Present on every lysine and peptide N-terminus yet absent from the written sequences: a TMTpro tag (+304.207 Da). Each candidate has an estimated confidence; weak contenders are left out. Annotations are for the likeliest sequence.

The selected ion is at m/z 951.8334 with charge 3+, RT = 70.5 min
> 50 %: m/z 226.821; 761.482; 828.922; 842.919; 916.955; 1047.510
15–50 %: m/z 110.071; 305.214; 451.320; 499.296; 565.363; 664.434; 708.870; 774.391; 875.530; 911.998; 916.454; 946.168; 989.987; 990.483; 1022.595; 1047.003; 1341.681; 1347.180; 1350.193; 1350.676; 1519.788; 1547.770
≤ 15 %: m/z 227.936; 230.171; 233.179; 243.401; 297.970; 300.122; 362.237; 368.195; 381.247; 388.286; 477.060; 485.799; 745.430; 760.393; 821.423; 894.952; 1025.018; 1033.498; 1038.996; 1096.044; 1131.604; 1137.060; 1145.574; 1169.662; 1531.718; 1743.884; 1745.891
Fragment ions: 451.32: y1 +K, 565.36: y2 +N, 664.43: y3 +V, 761.48: y4 +P, 381.25: y4++, 875.53: y5 +N, 1022.60: y6 +F, 1169.66: y7 +F, 362.24: b1 +G, 499.30: b2 +H, 708.87: b10++, 1547.77: b11 +M, 774.39: b11++, 842.92: b12++ +H, 916.45: b13++ +F, 989.99: b14++ +F, 1047.00: b15++ +N, 1519.79: a11, 946.17: precursor-NH3+++, 110.07: imm H, 305.21: tag ion, 916.96: b13++ isotope, 990.48: b14++ isotope, 1047.51: b15++ isotope
Possible peptides:
1. GHPRPEYFAGMHFFNPVNK	confident
Mods: only the fixed ones | Monoisotopic mass: 2852.4830 Da | Error: -1.6 ppm | Backbone bonds with an ion: 11 of 18 | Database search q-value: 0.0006 | Residues the ladder does not order: P3-G10

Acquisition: Proteolytic enzyme: trypsin. Source instrument: Orbitrap Fusion Lumos.